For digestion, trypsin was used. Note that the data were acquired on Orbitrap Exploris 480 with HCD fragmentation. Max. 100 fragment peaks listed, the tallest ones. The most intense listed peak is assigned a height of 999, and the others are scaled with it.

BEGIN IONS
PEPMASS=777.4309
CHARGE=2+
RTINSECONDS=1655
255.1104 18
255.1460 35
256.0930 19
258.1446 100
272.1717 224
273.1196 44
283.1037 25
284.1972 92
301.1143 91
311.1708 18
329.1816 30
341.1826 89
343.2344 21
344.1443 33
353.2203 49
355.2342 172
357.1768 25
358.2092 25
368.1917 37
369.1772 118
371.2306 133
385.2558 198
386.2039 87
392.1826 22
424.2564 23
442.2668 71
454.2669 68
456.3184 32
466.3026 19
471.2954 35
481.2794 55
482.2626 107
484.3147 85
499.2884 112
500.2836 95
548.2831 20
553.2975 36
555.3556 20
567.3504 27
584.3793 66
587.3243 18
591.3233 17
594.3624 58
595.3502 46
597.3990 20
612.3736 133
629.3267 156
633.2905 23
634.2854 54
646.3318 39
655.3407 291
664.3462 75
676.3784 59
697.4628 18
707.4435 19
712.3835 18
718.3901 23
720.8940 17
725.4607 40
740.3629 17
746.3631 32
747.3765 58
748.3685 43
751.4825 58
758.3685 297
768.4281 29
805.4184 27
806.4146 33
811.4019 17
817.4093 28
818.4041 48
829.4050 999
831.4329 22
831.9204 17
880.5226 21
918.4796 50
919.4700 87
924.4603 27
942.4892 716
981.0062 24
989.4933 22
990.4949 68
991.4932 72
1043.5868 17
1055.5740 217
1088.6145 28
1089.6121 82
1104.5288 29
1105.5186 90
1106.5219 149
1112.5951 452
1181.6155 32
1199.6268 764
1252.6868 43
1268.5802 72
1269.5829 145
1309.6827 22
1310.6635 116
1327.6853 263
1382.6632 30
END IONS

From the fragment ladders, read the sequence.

Converting the precursor at m/z 777.4309 (2+) to neutral mass gives 1552.847 Da.

We read the y series from the C-terminus, starting from water plus a proton (19.018):
y2 272.1717: +253.1539 = a gap (could be P + R, in either order)
y3 385.2558: +113.0841 = L/I
y4 500.2836: +115.0278 = D
y5 629.3267: +129.0431 = E
y6 758.3685: +129.0418 = E
y7 829.4050: +71.0365 = A
y8 942.4892: +113.0842 = L/I
y9 1055.5740: +113.0848 = L/I
y10 1112.5951: +57.0211 = G
y11 1199.6268: +87.0317 = S
y12 1327.6853: +128.0585 = Q
From the last y ion up to MH+: 226.17 = perhaps L/I + L/I

Reading from the N-terminal end, the b series starts at a proton (1.007):
b ion 355.2342: +354.2269 = residues not identified by this step
b ion 442.2668: +87.0326 = S
b ion 499.2884: +57.0216 = G
b ion 612.3736: +113.0852 = L/I
b ion 725.4607: +113.0871 = L/I

The steps fix <gap 226.17>QSGLLAEEDL<gap 253.1539>, where a mass stands for residues that they leave open. Read L as L or I.

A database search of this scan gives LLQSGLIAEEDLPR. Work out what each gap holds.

226.17 Da is LL, whose residues add up to 226.168.
253.1539 Da is PR, whose residues add up to 253.154.
The peptide's calculated mass is 1552.846 Da.

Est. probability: 99%
Labelled peaks:
829.4050 → y7
1199.6268 → y11
942.4892 → y8
1112.5951 → y10
758.3685 → y6
655.3407 → y12-H2O^2+
1327.6853 → y12
272.1717 → y2
1055.5740 → y9
385.2558 → y3
355.2342 → b3
629.3267 → y5
612.3736 → b6
371.2306 → int(SGLI)
1310.6635 → y12-NH3
499.2884 → b5
482.2626 → b5-NH3
258.1446 → int(SGL)
500.2836 → y4
386.2039 → int(LQSG)
664.3462 → y12^2+
442.2668 → b4
584.3793 → a6
594.3624 → b6-H2O
481.2794 → b5-H2O
595.3502 → b6-NH3
273.1196 → int(QSG)
725.4607 → b7
471.2954 → a5
255.1460 → y2-NH3
1181.6155 → y11-H2O
329.1816 → int(LQS)
768.4281 → precursor-H2O^2+
424.2564 → b4-H2O
1309.6827 → y12-H2O
548.2831 → y10-NH3^2+
707.4435 → b7-H2O
255.1104 → int(QSG-H2O)
697.4628 → a7
311.1708 → int(LQS-H2O)
740.3629 → y6-H2O
811.4019 → y7-H2O
720.8940 → y13^2+
Further peaks fit a co-eluting peptide: GILYDATALEEAER [z=2] - b3 284.1972, y6 746.3631, y7 817.4093, y9 989.4933